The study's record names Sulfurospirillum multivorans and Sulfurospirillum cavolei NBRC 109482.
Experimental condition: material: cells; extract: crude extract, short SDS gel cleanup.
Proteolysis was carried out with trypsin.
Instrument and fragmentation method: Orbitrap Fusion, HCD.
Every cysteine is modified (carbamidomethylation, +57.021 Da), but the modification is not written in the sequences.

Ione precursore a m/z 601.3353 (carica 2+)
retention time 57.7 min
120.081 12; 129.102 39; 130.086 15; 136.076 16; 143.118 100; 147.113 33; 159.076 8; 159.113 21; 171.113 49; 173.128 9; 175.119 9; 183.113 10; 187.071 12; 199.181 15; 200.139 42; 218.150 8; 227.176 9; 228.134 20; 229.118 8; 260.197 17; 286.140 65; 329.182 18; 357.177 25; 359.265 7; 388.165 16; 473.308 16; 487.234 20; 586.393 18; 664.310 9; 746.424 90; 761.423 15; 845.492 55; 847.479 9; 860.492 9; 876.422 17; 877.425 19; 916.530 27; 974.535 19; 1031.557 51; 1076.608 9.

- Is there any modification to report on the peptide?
  No reportable modification.

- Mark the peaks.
  147.11 y1; 260.20 y2; 359.27 y3; 473.31 y4; 586.39 y5; 746.42 y6; 845.49 y7; 916.53 y8; 1031.56 y9; 171.11 b2; 286.14 b3; 357.18 b4; 129.10 y1-H2O; 130.09 y1-NH3; 143.12 a2; 329.18 a4; 159.08 internal DA-CO; 187.07 internal DA; 200.14 internal LN-CO; 228.13 internal LN; 229.12 internal LD; 388.17 internal CLN; 487.23 internal VCLN

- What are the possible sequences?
  GLDAVCLNVLK
How sure: 0.99

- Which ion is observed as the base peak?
  mz=143.118; ion=a2; description=the first 2 residues (GL), charge 1+, minus CO

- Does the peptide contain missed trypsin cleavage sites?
  No site was missed.

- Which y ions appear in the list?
  y1, y2, y3, y4, y5, y6, y7, y8 and y9.